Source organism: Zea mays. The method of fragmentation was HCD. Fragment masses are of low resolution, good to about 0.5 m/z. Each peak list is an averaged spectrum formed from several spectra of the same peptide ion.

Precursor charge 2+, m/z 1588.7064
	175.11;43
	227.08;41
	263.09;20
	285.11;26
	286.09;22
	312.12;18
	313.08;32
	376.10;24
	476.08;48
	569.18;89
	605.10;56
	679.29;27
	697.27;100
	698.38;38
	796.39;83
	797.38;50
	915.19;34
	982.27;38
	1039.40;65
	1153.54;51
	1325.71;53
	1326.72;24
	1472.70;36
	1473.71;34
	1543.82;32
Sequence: NDM(ox)VEYFGEQLSGFAFTANGWVQSYGSR (prob. 99%)
Chemical formula: C142H198N36O46S | Monoisotopic mass: 3175.3982 Da | Intensity explained: 83%
Fragment ions:
	175.11;43 [y1]
	227.08;41 [?]
	263.09;20 [?]
	285.11;26 [?]
	286.09;22 [?]
	312.12;18 [?]
	313.08;32 [?]
	376.10;24 [?]
	476.08;48 [b4]
	569.18;89 [y5]
	605.10;56 [b5]
	679.29;27 [y6-H2O]
	697.27;100 [y6]
	698.38;38 [y6 isotope]
	796.39;83 [y7]
	797.38;50 [y7 isotope]
	915.19;34 [b7]
	982.27;38 [y8]
	1039.40;65 [y9]
	1153.54;51 [y10]
	1325.71;53 [y12]
	1326.72;24 [y12 isotope]
	1472.70;36 [y13]
	1473.71;34 [y13 isotope]
	1543.82;32 [y14]